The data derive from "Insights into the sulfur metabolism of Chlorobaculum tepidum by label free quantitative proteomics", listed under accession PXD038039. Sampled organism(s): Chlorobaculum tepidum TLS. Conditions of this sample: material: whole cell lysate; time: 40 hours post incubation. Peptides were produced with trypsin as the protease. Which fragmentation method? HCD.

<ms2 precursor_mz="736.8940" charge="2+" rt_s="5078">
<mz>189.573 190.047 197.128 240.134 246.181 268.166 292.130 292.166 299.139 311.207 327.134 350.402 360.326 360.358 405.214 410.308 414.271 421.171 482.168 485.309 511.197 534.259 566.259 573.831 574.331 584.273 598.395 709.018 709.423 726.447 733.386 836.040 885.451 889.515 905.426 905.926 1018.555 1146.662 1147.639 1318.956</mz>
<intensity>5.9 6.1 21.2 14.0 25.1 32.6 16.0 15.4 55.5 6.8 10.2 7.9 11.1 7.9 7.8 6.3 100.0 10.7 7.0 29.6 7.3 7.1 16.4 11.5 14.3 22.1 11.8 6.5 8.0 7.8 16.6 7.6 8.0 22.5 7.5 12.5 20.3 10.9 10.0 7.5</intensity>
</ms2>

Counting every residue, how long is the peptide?
Peptide length = 12 residues.

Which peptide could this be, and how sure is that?
1. YYKEYQIAPAVK (99%)

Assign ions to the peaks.
APA internal at 240.134; y2 at 246.181; PAV internal at 268.166; YQ internal at 292.130; YK internal at 292.166; a2 at 299.139; b2 at 327.134; YQI internal at 405.214; y4 at 414.271; EYQ internal at 421.171; y5 at 485.309; EYQI internal at 534.259; b4-H2O at 566.259; y10^2+ at 573.831; y10^2+ M+1 at 574.331; b4 at 584.273; y6 at 598.395; y7-NH3 at 709.423; y7 at 726.447; y8 at 889.515; y9 at 1018.555; y10 at 1146.662

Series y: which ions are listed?
y2, y4, y5, y6, y7, y8, y9 and y10.